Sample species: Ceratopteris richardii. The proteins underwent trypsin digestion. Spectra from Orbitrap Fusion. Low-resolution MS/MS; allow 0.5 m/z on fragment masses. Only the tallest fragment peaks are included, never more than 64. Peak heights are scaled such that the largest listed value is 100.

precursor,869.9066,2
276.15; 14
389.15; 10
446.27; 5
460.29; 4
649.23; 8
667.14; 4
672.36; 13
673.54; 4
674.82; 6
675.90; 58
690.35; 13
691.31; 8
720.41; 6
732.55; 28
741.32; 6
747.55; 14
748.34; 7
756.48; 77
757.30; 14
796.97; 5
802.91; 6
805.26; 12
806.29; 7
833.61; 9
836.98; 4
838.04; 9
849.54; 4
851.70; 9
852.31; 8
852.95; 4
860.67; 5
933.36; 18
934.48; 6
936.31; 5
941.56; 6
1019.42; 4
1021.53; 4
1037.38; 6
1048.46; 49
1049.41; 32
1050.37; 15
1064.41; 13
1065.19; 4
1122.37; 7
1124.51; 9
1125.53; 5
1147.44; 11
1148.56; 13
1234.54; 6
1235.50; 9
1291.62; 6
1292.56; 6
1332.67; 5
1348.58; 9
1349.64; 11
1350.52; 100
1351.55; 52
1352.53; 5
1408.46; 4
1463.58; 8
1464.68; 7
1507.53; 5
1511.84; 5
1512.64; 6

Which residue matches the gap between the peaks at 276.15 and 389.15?
The separation is 113.00, consistent with leucine or isoleucine (L/I) at residue mass 113.08.

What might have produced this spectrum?
1) FQIPESTSEAGM(+15.99)NVGR 0.99

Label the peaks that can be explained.
b2 at 276.15, b3 at 389.15, y6 at 649.23, y13^2+ at 675.90, y7 at 720.41, y14^2+ at 732.55, y9 at 936.31, y10 at 1037.38, y11 at 1124.51, y11 M+1 at 1125.53, b11 at 1147.44, y12-H2O at 1235.50, y13-H2O at 1332.67, y13 at 1350.52, y13 M+1 at 1351.55, b13 at 1408.46, y14 at 1463.58, y14 M+1 at 1464.68, b14 at 1507.53

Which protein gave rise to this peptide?
D-cysteine desulfhydrase (KP509_01G039500, A0A8T2VFW4), residues 389 to 404.